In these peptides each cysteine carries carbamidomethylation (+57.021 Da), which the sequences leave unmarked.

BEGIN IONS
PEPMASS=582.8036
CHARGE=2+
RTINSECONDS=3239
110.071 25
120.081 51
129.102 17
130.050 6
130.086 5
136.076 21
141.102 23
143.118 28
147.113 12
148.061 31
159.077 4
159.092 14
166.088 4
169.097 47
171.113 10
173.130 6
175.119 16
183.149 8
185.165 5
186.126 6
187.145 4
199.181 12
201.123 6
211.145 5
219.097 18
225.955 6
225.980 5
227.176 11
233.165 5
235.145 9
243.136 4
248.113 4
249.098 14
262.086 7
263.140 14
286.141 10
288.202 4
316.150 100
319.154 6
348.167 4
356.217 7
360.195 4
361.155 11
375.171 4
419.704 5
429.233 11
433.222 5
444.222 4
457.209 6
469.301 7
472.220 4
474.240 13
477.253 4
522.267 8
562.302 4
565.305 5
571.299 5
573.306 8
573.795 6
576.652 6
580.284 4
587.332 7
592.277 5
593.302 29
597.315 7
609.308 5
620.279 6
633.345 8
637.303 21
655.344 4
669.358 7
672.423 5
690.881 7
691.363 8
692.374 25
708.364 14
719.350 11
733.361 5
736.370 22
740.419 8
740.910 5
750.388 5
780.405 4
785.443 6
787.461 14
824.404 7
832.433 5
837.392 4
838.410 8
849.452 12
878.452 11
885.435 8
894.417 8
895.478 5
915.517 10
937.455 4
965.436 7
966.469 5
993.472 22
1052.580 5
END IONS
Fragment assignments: 148.061 (y1 +E), 219.097 (y2 +A), 316.150 (y3 +P), 429.233 (y4 +L), 263.140 (b2 +VY), 637.303 (b5 +LNM[Oxidation]), 736.370 (b6 +V), 849.452 (b7 +L), 130.050 (y1-H2O), 885.435 (y8-NH3), 573.306 (b5-CH4SO), 620.279 (b5-NH3), 719.350 (b6-NH3), 832.433 (b7-NH3), 235.145 (a2), 609.308 (a5), 573.795 (precursor-H2O 2+), 360.195 (internal-M[Oxidation]VL), 361.155 (internal-NM[Oxidation]V), 375.171 (internal-LNM[Oxidation]), 474.240 (internal-LNM[Oxidation]V), 136.076 (Imm-Y)
Best match: VYLNM[Oxidation]VLPAE
Confidence: 0.99
Modifications: oxidation on M5; Molecular formula: C53H85N11O16S; Theoretical neutral mass: 1163.5896 Da; Share of listed intensity explained: 32%; Bonds covered: 6 of 9; Measured neutral mass: 1163.593 Da; Residues the ladder does not order: V1-Y2, L3-M5

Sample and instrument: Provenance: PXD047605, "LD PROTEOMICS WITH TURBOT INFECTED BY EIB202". Sample source (organism): Scophthalmus maximus. Proteolysis was carried out with trypsin. MS2 spectra: HCD, acquired on Q Exactive HF.